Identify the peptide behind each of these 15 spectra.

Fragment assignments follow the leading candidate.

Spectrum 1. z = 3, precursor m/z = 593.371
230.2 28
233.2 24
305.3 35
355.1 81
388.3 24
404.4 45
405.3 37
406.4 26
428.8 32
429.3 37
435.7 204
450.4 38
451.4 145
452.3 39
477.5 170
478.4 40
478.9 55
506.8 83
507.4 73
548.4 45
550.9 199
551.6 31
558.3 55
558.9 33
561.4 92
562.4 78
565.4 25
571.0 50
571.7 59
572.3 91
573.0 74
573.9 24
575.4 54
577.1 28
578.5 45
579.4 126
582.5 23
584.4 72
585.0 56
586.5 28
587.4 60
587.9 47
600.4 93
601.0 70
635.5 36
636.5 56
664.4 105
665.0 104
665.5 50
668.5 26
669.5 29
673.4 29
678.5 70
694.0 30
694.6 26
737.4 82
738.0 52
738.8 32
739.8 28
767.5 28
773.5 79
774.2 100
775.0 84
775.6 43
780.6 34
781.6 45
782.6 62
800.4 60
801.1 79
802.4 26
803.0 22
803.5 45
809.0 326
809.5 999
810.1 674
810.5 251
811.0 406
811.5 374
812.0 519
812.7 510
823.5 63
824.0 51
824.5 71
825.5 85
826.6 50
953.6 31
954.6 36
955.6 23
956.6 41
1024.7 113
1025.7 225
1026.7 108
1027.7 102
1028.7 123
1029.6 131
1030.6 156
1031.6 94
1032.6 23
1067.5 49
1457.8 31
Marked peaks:
451.4: y1+
579.4: y2+
678.5: y3+
825.5: y4+
954.6: y5+
694.0: y6++
824.5: b2+
953.6: b3+
477.5: b3++
550.9: b4++
600.4: b5++
664.4: b6++
561.4: y2-H2O+
452.3: y1+ iso1
826.6: y4+ iso1
955.6: y5+ iso1
Putative IDs:
1) (+304.21)-SK(+304.21)EFVQK(+304.21) (90%)
Observed mass: 1777.091 Da

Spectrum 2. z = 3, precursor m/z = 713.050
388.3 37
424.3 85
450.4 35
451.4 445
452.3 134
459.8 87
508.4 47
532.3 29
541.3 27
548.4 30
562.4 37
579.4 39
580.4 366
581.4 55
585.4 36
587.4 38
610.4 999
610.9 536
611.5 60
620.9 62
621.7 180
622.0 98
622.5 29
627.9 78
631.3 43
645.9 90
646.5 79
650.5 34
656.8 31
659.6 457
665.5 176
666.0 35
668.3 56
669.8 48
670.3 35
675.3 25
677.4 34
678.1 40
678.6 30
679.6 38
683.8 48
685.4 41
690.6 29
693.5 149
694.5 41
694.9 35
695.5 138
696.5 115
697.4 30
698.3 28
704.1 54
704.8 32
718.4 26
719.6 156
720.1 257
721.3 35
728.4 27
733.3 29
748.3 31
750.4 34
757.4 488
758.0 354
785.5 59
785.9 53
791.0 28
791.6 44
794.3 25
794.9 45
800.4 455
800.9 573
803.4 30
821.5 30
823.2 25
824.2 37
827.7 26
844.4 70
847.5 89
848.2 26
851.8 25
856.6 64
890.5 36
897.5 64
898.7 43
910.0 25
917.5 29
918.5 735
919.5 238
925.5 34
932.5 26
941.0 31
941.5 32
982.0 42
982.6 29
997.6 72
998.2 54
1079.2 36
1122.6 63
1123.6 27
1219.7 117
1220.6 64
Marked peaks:
548.4: y4+
750.4: y6+
897.5: y7+
1122.6: y10+
1219.7: y11+
610.4: y11++
645.9: y12++
532.3: b2+
718.4: b3+
847.5: b4+
424.3: b4++
918.5: b5+
459.8: b5++
898.7: y7+ iso1
919.5: b5+ iso1
1123.6: y10+ iso1
1220.6: y11+ iso1
Putative IDs:
1) (+304.21)-LNWEAPPGAFDSFLLR (99%)
Observed mass: 2136.128 Da

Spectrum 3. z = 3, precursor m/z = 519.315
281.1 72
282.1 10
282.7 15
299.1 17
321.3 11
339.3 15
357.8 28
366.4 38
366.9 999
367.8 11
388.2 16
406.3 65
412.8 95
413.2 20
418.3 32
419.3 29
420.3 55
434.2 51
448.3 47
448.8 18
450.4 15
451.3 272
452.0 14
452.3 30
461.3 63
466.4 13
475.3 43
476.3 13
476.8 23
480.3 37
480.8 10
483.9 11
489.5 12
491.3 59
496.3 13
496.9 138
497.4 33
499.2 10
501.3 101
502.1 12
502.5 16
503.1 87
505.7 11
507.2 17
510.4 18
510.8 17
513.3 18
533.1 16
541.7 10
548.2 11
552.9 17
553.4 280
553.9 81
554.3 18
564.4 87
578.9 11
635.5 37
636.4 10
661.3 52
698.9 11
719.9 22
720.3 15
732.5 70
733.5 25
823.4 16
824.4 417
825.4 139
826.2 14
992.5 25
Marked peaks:
451.3: y1+
564.4: y2+
635.5: y3+
732.5: y4+
366.9: y4++
448.3: y5++
661.3: b3+
824.4: b4+
412.8: b4++
461.3: b5++
992.5: b6+
496.9: b6++
434.2: y1-NH3+
553.4: b7++ or y7-H2O++
636.4: y3+ iso1
733.5: y4+ iso1
825.4: b4+ iso1
Putative IDs:
1) (+304.21)-QDLYPALK(+304.21) (99%)
Observed mass: 1554.923 Da

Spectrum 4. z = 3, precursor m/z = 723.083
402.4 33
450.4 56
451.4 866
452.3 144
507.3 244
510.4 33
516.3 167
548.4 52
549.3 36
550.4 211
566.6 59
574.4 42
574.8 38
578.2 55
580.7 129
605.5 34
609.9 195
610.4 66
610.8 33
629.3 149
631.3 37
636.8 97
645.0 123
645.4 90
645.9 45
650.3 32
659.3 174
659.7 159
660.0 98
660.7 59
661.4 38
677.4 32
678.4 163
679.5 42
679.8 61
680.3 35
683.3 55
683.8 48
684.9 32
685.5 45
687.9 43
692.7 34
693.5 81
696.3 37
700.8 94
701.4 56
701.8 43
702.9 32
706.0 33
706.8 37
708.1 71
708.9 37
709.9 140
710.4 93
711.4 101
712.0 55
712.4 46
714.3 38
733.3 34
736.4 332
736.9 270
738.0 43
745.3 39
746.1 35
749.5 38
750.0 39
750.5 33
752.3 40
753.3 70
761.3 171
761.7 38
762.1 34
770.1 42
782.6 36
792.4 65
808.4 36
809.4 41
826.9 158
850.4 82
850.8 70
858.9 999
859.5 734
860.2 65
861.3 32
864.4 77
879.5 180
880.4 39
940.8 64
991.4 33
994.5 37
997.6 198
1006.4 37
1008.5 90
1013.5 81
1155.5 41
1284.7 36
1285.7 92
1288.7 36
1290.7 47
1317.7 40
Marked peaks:
451.4: y1+
550.4: y2+
678.4: y3+
749.5: y4+
850.4: y5+
609.9: b8++
1317.7: b9+
659.3: b9++
709.9: b10++
858.9: b13++
700.8: b10-H2O++
736.4: b11-H2O++
452.3: y1+ iso1
679.5: y3+ iso1
Putative IDs:
1) (+304.21)-NLQEQVMAVTAQVK(+304.21) (90%)
Observed mass: 2166.227 Da

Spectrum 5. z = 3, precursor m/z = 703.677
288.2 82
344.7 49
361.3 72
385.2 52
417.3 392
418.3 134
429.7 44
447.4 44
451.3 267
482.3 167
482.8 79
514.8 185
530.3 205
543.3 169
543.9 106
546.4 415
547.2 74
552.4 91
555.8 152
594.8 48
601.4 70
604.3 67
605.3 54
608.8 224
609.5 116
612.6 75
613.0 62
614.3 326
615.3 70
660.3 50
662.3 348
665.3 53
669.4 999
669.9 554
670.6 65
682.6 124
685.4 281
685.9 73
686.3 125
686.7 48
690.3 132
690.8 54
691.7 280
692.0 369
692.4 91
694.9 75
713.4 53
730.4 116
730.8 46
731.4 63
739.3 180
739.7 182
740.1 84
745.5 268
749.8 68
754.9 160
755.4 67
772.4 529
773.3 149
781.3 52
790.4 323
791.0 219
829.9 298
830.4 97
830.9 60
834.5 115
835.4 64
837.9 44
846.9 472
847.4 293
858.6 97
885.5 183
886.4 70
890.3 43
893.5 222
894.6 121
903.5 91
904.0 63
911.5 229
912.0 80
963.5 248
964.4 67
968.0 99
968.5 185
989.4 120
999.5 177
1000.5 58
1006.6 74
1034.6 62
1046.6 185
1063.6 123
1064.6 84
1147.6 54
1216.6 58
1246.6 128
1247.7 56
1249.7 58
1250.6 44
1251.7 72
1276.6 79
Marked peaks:
451.3: y3+
614.3: y4+
685.4: y5+
772.4: y6+
885.5: y7+
999.5: y8+
834.5: b5+
963.5: b6+
555.8: b7++
613.0: b8++
669.4: b9++
829.9: b12++
903.5: b13++
968.0: b14++
755.4: y6-NH3+
858.6: y14-H2O++
660.3: b9-H2O++
615.3: y4+ iso1
773.3: y6+ iso1
835.4: b5+ iso1
886.4: y7+ iso1
964.4: b6+ iso1
1000.5: y8+ iso1
Putative IDs:
1) (+304.21)-ANDTQEFNLSAYFER (90%)
Observed mass: 2108.009 Da

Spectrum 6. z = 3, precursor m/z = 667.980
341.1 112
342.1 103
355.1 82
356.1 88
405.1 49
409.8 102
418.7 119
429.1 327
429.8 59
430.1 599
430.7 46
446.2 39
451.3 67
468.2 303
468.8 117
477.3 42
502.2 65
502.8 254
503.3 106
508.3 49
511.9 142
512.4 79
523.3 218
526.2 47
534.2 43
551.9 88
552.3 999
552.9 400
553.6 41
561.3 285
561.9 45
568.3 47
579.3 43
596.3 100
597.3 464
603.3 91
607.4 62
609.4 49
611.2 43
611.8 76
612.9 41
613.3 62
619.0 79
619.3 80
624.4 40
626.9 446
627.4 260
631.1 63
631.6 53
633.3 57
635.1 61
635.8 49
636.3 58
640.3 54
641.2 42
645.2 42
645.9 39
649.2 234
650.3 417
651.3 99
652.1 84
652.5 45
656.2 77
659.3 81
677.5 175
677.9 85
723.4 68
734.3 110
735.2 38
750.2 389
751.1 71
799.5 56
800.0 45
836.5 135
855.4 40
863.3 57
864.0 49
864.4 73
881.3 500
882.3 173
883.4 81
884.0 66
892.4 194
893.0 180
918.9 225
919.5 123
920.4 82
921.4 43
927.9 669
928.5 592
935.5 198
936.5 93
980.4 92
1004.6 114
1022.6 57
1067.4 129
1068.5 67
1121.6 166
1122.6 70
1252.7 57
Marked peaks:
405.1: y4+
534.2: y5+
649.2: y6+
750.2: y7+
881.3: y8+
980.4: y9+
1067.4: y10+
723.4: b4+
836.5: b5+
935.5: b6+
468.2: b6++
1022.6: b7+
1121.6: b8+
561.3: b8++
1252.7: b9+
626.9: b9++
677.5: b10++
799.5: b12++
864.0: b13++
892.4: b14++
927.9: b15++
1004.6: b7-H2O+
552.3: b8-H2O++
918.9: b15-H2O++
751.1: y7+ iso1
882.3: y8+ iso1
936.5: b6+ iso1
1068.5: y10+ iso1
1122.6: b8+ iso1
Putative IDs:
1) (+304.21)-AMESLVSVMTDEEGAE (90%)
Observed mass: 2000.918 Da

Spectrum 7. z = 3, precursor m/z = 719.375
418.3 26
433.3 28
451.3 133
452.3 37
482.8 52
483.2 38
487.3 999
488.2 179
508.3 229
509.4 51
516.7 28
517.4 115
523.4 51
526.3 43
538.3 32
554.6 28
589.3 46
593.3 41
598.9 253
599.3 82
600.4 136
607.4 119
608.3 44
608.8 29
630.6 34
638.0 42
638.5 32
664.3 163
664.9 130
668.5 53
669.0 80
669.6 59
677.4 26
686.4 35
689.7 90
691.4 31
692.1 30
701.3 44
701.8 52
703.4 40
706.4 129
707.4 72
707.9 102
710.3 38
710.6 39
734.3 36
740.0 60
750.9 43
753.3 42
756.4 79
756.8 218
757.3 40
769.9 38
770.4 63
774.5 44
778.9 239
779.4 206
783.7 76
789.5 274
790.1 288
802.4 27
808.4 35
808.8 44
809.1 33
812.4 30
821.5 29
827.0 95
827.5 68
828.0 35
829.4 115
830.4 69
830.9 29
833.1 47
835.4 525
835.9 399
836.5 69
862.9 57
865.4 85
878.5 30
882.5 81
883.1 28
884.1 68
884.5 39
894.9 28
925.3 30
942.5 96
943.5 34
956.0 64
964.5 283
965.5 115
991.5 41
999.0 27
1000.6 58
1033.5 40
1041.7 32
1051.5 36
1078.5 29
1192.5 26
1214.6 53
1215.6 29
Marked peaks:
487.3: y4+
600.4: y5+
829.4: y7+
942.5: y8+
1192.5: y10+
418.3: b1+
517.4: b2+
677.4: b3+
734.3: b4+
865.4: b5+
964.5: b6+
1051.5: b7+
1214.6: b8+
664.3: b9++
778.9: b11++
835.4: b12++
1033.5: b7-H2O+
598.9: b8-H2O++
706.4: a4+
488.2: y4+ iso1
830.4: y7+ iso1
943.5: y8+ iso1
965.5: b6+ iso1
1215.6: b8+ iso1
Putative IDs:
1) (+304.21)-LVC(+57.02)GMVSYLNDLPSQR (99%)
Observed mass: 2155.103 Da

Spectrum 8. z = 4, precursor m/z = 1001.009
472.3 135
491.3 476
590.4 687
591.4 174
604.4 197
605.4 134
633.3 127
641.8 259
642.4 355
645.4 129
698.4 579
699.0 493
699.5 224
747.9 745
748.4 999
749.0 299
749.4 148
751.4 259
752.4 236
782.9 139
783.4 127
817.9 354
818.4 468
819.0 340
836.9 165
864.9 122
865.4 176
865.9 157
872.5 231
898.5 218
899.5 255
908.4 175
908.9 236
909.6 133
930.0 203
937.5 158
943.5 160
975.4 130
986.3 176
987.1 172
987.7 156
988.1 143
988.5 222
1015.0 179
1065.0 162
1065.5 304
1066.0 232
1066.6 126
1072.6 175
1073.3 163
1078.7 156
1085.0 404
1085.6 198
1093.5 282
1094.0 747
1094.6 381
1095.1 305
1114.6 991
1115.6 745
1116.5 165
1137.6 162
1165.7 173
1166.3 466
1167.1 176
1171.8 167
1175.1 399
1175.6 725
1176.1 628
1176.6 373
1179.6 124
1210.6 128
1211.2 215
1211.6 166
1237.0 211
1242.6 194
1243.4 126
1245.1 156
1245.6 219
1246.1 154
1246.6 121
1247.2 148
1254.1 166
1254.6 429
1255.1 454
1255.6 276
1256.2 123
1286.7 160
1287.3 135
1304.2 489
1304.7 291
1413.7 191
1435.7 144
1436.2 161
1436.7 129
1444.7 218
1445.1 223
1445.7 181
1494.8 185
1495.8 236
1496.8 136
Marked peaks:
491.3: y4+
604.4: y5+
751.4: y6+
898.5: y7+
1242.6: y10+
986.3: y18++
1065.5: y20++
1094.0: y21++
1175.1: y22++
1210.6: y23++
1254.6: y24++
590.4: b3+
872.5: b6+
943.5: b7+
1211.6: b10+
1494.8: b13+
987.7: b18++
1072.6: b20++
1165.7: b22++
1495.8: y13-H2O+
1114.6: y9+ or b9+
1444.7: y28++ or b28++
591.4: b3+ iso1
1496.8: y13-H2O+ iso1
Putative IDs:
1) (+304.21)-VGEPGQAGNPALVSAYGTGLEGGTTGIQSEFFINTTR (99%)
Observed mass: 4000.007 Da

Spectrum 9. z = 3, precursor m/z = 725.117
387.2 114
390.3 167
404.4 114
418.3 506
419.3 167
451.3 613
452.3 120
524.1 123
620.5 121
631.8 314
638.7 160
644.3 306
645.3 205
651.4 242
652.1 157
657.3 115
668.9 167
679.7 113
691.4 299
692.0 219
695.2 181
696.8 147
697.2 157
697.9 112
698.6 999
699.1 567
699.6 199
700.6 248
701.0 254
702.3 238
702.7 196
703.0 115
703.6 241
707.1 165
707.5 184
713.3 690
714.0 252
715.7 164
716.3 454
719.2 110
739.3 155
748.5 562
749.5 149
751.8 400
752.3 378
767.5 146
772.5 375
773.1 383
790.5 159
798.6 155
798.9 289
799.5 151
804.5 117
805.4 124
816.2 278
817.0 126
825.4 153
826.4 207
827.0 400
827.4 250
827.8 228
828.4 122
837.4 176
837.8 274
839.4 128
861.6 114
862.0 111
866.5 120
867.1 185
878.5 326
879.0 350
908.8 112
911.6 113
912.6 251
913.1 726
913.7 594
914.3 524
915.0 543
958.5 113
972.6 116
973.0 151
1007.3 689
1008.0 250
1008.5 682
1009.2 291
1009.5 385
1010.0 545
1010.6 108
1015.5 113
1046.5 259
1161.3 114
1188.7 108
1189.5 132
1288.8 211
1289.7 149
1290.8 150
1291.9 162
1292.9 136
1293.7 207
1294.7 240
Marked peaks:
451.3: y1+
651.4: y3+
748.5: y4+
911.6: y5+
879.0: y10++
418.3: b1+
524.1: b4++
631.8: b6++
713.3: b7++
805.4: b9++
862.0: b10++
390.3: a1+
719.2: parent-H2O+++
419.3: b1+ iso1
452.3: y1+ iso1
749.5: y4+ iso1
Putative IDs:
1) (+304.21)-LPVK(+304.21)SEYPSIK(+304.21) (90%)
Observed mass: 2172.329 Da

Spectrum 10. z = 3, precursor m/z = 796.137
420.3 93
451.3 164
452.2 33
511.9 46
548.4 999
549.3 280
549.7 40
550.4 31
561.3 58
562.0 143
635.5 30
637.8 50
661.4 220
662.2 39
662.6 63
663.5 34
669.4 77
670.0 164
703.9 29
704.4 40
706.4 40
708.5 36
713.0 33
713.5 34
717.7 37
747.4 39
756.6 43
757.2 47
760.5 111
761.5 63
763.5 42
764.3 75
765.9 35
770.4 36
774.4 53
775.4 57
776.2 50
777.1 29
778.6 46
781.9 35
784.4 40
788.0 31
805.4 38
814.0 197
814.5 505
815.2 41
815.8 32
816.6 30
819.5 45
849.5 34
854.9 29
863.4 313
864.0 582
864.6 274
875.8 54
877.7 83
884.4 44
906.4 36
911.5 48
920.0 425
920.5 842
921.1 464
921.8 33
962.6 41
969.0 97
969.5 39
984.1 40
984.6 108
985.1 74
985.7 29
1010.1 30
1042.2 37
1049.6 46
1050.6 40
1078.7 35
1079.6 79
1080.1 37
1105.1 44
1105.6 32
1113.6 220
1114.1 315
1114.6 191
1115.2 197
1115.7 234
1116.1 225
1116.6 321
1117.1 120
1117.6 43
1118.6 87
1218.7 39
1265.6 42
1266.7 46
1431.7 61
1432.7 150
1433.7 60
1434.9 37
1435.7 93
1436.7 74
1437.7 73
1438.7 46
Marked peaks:
451.3: y1+
548.4: y2+
661.4: y3+
760.5: y4+
962.6: y6+
1049.6: y7+
1265.6: y9+
420.3: b1+
814.0: b10++
863.4: b11++
920.0: b12++
969.0: b13++
452.2: y1+ iso1
549.3: y2+ iso1
662.2: y3+ iso1
761.5: y4+ iso1
Putative IDs:
1) (+304.21)-DGK(+304.21)LVSESSDVLPK(+304.21) (99%)
Observed mass: 2385.389 Da

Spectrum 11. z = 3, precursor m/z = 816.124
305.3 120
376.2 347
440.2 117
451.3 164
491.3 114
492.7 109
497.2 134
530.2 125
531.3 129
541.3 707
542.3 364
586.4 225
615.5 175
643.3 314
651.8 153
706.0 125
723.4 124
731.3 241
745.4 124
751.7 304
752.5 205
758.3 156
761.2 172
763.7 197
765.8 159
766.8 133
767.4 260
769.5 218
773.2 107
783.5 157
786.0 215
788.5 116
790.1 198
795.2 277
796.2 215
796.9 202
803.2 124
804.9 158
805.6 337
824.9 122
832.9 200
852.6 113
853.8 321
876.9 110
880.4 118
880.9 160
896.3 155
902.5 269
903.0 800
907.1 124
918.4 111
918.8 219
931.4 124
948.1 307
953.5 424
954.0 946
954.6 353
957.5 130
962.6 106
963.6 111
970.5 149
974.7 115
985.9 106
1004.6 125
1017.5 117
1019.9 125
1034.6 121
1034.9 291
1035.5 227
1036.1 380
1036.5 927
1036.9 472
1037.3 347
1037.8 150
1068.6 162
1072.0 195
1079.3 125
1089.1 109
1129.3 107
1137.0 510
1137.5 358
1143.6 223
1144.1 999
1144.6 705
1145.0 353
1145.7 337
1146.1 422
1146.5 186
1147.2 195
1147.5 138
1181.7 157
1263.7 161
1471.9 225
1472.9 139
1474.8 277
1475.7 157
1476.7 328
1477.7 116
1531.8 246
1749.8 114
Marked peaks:
440.2: y4+
541.3: y5+
651.8: y9++
853.8: y13++
902.5: y14++
1036.5: y17++
376.2: b1+
643.3: b4+
1144.6: b9+
896.3: b12++
954.0: b13++
1137.0: b17++
Putative IDs:
1) (+304.21)-APGIPSGMETLK(+304.21)DTPAPR (99%)
Observed mass: 2445.350 Da

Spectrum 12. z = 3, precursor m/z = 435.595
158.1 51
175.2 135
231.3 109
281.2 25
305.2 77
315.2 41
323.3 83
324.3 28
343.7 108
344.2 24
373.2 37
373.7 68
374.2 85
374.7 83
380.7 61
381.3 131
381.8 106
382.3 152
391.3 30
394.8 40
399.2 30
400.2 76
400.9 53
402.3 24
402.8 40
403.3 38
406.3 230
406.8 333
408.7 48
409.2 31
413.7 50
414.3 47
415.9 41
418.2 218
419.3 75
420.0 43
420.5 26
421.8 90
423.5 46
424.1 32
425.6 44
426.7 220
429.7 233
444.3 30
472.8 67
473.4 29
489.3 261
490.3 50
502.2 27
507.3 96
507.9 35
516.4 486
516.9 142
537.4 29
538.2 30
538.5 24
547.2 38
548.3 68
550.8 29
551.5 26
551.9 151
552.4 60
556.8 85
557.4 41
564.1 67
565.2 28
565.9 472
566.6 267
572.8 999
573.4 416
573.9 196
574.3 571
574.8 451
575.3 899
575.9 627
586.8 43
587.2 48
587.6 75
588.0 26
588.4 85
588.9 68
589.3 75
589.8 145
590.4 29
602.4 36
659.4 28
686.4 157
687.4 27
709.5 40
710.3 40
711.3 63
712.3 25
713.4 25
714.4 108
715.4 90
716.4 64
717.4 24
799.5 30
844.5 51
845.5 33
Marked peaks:
175.2: y1+
418.2: y4+
489.3: y5+
602.4: y6+
659.4: y7+
844.5: y9+
231.3: b1++
516.4: b8++
565.9: b9++
686.4: b4-NH3+
507.3: b8-H2O++
556.8: b9-H2O++
429.7: parent-H2O+++
419.3: y4+ iso1
490.3: y5+ iso1
687.4: b4-NH3+ iso1
845.5: y9+ iso1
Putative IDs:
1) (+304.21)-RQGGLAGSVR (99%)
Observed mass: 1303.763 Da

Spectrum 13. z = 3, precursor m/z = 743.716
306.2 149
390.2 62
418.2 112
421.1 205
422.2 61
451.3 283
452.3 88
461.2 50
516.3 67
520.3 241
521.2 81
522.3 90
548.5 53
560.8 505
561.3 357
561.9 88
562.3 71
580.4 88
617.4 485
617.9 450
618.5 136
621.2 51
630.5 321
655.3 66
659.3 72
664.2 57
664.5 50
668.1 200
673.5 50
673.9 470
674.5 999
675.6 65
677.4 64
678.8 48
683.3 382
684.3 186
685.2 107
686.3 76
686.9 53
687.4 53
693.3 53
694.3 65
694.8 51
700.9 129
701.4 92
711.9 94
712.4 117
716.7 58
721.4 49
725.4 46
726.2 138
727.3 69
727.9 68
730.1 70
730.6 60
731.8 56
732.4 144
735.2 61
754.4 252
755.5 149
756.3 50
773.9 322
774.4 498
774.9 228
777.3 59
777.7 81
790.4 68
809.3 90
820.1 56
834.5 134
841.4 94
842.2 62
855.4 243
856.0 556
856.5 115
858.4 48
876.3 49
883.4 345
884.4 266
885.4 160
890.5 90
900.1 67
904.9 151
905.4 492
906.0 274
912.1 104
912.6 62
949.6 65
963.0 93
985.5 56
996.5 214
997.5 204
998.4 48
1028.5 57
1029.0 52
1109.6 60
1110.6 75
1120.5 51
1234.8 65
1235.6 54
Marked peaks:
306.2: y2+
421.1: y3+
520.3: y4+
683.3: y5+
754.4: y6+
883.4: y7+
996.5: y8+
1109.6: y9+
418.2: b1+
834.5: b5+
1120.5: b8+
560.8: b8++
617.4: b9++
673.9: b10++
773.9: b12++
855.4: b13++
905.4: b14++
963.0: b15++
390.2: a1+
422.2: y3+ iso1
521.2: y4+ iso1
684.3: y5+ iso1
755.5: y6+ iso1
Putative IDs:
1) (+304.21)-LSEEASQALIEAYVDMR (90%)
Observed mass: 2228.126 Da

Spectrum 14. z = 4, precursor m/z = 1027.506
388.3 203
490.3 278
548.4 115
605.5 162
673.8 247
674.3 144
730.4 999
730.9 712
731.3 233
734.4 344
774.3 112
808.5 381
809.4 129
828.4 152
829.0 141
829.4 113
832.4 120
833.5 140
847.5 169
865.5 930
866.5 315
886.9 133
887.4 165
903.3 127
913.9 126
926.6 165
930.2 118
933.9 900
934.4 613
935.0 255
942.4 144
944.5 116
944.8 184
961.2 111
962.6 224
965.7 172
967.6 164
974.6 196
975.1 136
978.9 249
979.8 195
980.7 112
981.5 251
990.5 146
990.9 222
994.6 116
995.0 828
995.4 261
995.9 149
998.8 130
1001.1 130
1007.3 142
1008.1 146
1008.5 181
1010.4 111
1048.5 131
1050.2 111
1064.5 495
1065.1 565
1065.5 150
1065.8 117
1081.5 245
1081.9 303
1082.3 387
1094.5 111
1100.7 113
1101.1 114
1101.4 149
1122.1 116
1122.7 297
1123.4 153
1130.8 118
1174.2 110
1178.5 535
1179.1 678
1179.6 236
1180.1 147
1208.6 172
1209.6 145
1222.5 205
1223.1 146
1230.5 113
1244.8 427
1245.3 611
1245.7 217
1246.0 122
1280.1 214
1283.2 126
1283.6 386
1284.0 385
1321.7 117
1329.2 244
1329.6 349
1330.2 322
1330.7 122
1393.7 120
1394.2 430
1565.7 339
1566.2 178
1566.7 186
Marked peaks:
808.5: y4+
865.5: y5+
1208.6: y8+
1321.7: y9+
990.9: y15++
832.4: b4+
730.4: b10++
828.4: b12++
1008.1: b15++
1064.5: b16++
1122.1: b17++
1178.5: b18++
1329.2: b21++
1393.7: b22++
1565.7: b25++
1244.8: b28+++
847.5: y5-H2O+
809.4: y4+ iso1
866.5: y5+ iso1
1209.6: y8+ iso1
Putative IDs:
1) (+304.21)-EPWDGRDGELPVEDDIDLSDVELDDLGK(+304.21)DEL (99%)
Observed mass: 4105.995 Da

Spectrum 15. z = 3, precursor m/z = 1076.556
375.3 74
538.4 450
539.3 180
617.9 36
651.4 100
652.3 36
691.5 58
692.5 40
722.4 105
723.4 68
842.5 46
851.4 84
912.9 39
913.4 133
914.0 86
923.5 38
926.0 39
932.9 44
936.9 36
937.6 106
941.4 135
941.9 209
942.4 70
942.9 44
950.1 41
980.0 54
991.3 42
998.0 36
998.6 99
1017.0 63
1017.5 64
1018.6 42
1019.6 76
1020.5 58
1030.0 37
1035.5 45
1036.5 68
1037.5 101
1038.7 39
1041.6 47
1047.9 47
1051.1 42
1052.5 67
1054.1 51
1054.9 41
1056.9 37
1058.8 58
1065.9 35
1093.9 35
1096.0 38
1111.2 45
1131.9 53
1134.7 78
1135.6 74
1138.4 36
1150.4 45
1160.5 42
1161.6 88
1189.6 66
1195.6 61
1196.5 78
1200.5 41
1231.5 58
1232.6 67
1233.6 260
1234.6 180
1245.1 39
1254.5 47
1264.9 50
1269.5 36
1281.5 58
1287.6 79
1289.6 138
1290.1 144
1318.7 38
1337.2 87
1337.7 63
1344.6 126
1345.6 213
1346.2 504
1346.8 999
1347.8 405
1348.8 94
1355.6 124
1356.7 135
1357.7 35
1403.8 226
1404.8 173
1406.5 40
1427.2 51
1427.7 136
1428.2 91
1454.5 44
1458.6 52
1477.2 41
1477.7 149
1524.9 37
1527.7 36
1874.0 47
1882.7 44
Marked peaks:
375.3: y3+
538.4: y4+
651.4: y5+
722.4: y6+
851.4: y7+
1037.5: y9+
1195.6: y11+
1355.6: y12+
913.4: y16++
941.9: y17++
998.0: y18++
1161.6: y21++
691.5: b4+
1019.6: b7+
1134.7: b8+
1233.6: b9+
1346.8: b10+
1403.8: b11+
1017.0: b16++
1289.6: b22++
1346.2: b23++
1427.7: b24++
1036.5: b17-H2O++
539.3: y4+ iso1
652.3: y5+ iso1
1038.7: y9+ iso1
1234.6: b9+ iso1
1347.8: b10+ iso1
1404.8: b11+ iso1
Putative IDs:
1) (+304.21)-SLSVNTLDVLGPC(+57.02)LVC(+57.02)GTDAEAIYVTR (99%)
Observed mass: 3226.646 Da

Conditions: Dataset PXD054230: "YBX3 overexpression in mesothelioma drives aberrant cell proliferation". Material from Homo sapiens was analysed. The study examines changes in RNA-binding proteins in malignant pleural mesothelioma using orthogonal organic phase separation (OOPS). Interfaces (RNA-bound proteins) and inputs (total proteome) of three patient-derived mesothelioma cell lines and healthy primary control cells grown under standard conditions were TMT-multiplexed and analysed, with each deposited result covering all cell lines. Sample details: material: cultured cells; mixed conditions: mesothelioma patient-derived cell lines 7T, 8T, 13T and healthy primary control cells. Proteolysis was carried out with trypsin. Acquisition: CID on Orbitrap Fusion Lumos. Fragments were measured at unit resolution, so match them within 0.5 m/z.